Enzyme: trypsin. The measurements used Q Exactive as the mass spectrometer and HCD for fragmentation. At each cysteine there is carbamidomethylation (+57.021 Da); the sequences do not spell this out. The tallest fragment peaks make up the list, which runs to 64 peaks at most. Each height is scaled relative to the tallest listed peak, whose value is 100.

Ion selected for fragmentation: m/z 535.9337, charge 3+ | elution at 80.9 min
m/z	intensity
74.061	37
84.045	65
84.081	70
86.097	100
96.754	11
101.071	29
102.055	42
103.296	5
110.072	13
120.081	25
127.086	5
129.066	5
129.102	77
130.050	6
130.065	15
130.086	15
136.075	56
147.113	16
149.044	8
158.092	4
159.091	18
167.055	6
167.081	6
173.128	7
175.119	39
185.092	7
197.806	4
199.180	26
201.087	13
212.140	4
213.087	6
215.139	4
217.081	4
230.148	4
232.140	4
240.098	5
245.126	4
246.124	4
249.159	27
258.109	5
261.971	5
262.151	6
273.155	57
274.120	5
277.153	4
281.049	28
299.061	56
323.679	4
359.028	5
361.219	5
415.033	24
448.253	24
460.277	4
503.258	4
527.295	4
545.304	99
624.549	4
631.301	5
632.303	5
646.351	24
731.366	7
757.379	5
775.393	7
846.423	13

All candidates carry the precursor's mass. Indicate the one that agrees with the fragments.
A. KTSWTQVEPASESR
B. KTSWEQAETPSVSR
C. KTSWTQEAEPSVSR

B, KTSWEQAETPSVSR. Matches (b and y ions) = 4 for A, 13 for B and 8 for C.

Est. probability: 99%
Explained peaks:
mz,ion
74.061,imm T
84.045,imm E-H2O
84.081,imm K-NH3
101.071,imm Q
102.055,imm E
158.092,y1-NH3
159.091,imm W
175.119,y1
212.140,b2-H2O
230.148,b2
245.126,y2-NH3
262.151,y2
273.155,y5(2+)
323.679,y6(2+)
361.219,y3
448.253,y4
503.258,b4
527.295,y5-H2O
545.304,y5
632.303,b5
646.351,y6
757.379,y7-H2O
775.393,y7
846.423,y8